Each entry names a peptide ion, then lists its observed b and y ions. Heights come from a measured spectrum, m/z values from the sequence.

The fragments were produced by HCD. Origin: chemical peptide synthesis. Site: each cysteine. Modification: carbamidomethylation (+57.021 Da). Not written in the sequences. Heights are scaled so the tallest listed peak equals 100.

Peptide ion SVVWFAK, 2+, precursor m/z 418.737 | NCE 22
147.113 1 y1
187.108 34 b2
218.150 3 y2
276.152 1 y4²⁺
286.176 2 b3
325.687 10 y5²⁺
365.218 8 y3
375.221 1 y6²⁺
472.255 1 b4
551.298 23 y4
619.324 1 b5
650.366 100 y5
690.361 1 b6
749.434 1 y6

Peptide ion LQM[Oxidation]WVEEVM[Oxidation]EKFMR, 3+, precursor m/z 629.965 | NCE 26
175.119 2 y1
242.150 36 b2
389.185 9 b3
429.204 7 y6²⁺
453.228 15 y3
478.738 6 y7²⁺
607.781 16 y9²⁺
657.315 16 y10²⁺
750.355 49 y11²⁺
791.868 39 b12²⁺
823.872 100 y12²⁺
857.401 9 y6
887.902 8 y13²⁺

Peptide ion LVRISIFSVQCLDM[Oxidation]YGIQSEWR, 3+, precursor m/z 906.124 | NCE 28
175.119 21 y1
361.198 34 y2
490.241 14 y3
519.754 7 y8²⁺
569.377 7 b5
577.273 56 y4
650.785 7 y10²⁺
652.363 16 b11²⁺
682.461 28 b6
705.331 69 y5
707.327 6 y11²⁺
766.419 8 b13²⁺
787.342 11 y12²⁺
818.416 26 y6
829.529 33 b7
851.372 9 y13²⁺
875.437 100 y7
916.561 26 b8
1015.630 58 b9
1038.500 47 y8
1143.688 43 b10
1185.536 20 y9
1300.563 44 y10
1303.719 15 b11
1413.647 14 y11
1416.803 10 b12
1531.830 10 b13
1573.677 12 y12

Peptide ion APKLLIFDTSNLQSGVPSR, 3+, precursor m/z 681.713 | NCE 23
175.119 3 y1
180.106 2 y3²⁺
262.151 2 y2
297.192 3 b3
301.666 1 y6²⁺
318.726 1 b6²⁺
359.204 98 y3
365.696 10 y7²⁺
392.260 1 b7²⁺
410.276 4 b4
422.238 7 y8²⁺
449.773 3 b8²⁺
458.272 8 y4
479.259 3 y9²⁺
500.297 5 b9²⁺
515.294 40 y5
522.775 2 y10²⁺
523.360 12 b5
543.813 2 b10²⁺
573.299 4 y11²⁺
600.835 17 b11²⁺
602.326 100 y6
630.813 1 y12²⁺
636.444 25 b6
657.377 28 b12²⁺
704.347 6 y13²⁺
721.406 24 b13²⁺
730.384 74 y7
760.889 2 y14²⁺
764.922 10 b14²⁺
783.513 8 b7
793.433 5 b15²⁺
817.431 1 y15²⁺
842.967 18 b16²⁺
843.468 30 y8
898.540 6 b8
938.020 1 y17²⁺
957.511 9 y9
999.587 4 b9
1044.543 4 y10
1086.619 4 b10
1145.591 2 y11
1200.662 11 b11
1260.618 2 y12
1313.746 7 b12
1441.805 1 b13

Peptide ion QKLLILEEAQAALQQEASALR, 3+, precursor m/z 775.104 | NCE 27
175.119 4 y1
288.203 4 y2
359.240 3 y3
446.272 8 y4
451.738 4 y8²⁺
517.309 8 y5
596.413 3 b5
619.361 3 b11²⁺
646.352 15 y6
654.880 5 b12²⁺
711.422 4 b13²⁺
774.410 21 y7
775.451 100 b14²⁺
902.469 22 y8
1015.553 14 y9
1086.590 9 y10
1157.627 5 y11
1308.752 4 b12

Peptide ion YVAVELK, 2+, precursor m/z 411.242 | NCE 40
147.113 89 y1
260.197 100 y2
263.139 21 b2
334.176 6 b3
389.239 31 y3
488.308 14 y4
559.345 32 y5
658.413 6 y6

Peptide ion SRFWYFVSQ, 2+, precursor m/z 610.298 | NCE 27
147.076 38 y1
234.108 96 y2
244.140 1 b2
333.177 7 y3
391.209 2 b3
444.214 5 b6²⁺
480.245 7 y4
493.748 3 b7²⁺
537.264 3 b8²⁺
577.288 9 b4
643.309 2 y5
740.352 24 b5
887.420 47 b6
986.488 100 b7
1073.520 31 b8

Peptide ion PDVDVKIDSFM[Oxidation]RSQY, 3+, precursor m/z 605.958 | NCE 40
182.081 18 y1
213.087 100 b2
310.140 2 y2
312.155 23 b3
384.219 2 b7²⁺
397.172 1 y3
427.182 75 b4
441.732 2 b8²⁺
526.251 13 b5
553.273 11 y4
632.300 1 b11²⁺
645.811 4 y10²⁺
654.346 4 b6
695.345 2 y11²⁺
700.308 5 y5
767.430 1 b7
847.377 4 y6
934.409 11 y7
1049.436 13 y8
1162.520 9 y9
1290.615 3 y10

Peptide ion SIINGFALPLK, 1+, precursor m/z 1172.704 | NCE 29
147.113 8 y1
201.123 4 b2
357.250 100 y3
470.334 48 y4
485.272 9 b5
541.371 28 y5
632.340 16 b6
688.439 13 y6
703.377 56 b7
745.461 20 y7
816.461 34 b8
859.504 18 y8
972.588 12 y9
1026.598 5 b10

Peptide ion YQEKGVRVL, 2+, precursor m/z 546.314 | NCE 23
292.129 55 b2
387.271 9 y3
400.753 12 y7²⁺
421.172 28 b3
431.233 13 b7²⁺
464.782 19 y8²⁺
480.767 29 b8²⁺
543.361 67 y5
549.267 10 b4
671.456 48 y6
705.357 6 b6
800.499 100 y7

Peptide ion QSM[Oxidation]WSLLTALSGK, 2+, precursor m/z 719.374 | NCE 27
147.113 6 y1
204.134 24 y2
216.098 19 b2
291.166 63 y3
363.133 24 b3
404.250 28 y4
475.287 35 y5
538.311 5 y10²⁺
549.213 5 b4
576.335 73 y6
611.829 16 y11²⁺
636.245 3 b5
655.345 5 y12²⁺
689.419 87 y7
749.329 2 b6
802.503 59 y8
862.413 3 b7
889.535 100 y9
963.460 1 b8
1034.498 2 b9
1075.615 62 y10
1147.582 1 b10
1222.650 17 y11
1234.614 1 b11
1291.635 2 b12
1309.682 7 y12

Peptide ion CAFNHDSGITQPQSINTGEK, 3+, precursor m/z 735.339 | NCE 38
147.113 22 y1
232.075 17 b2
333.177 17 y3
379.143 7 b3
434.225 38 y4
445.167 9 b8²⁺
487.251 27 y9²⁺
493.186 16 b4
548.267 48 y5
630.245 18 b5
661.352 14 y6
745.272 29 b6
748.384 69 y7
832.304 7 b7
876.442 19 y8
889.326 89 b8
973.495 100 y9
1002.410 34 b9

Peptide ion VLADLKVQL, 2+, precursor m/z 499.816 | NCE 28
132.102 7 y1
213.160 82 b2
260.160 3 y2
284.197 7 b3
358.221 1 y6²⁺
359.229 4 y3
370.239 1 b7²⁺
393.740 1 y7²⁺
399.224 5 b4
434.269 1 b8²⁺
450.282 6 y8²⁺
487.324 12 y4
512.308 2 b5
600.408 23 y5
640.403 6 b6
715.435 25 y6
739.471 3 b7
786.472 100 y7
867.530 3 b8
899.556 13 y8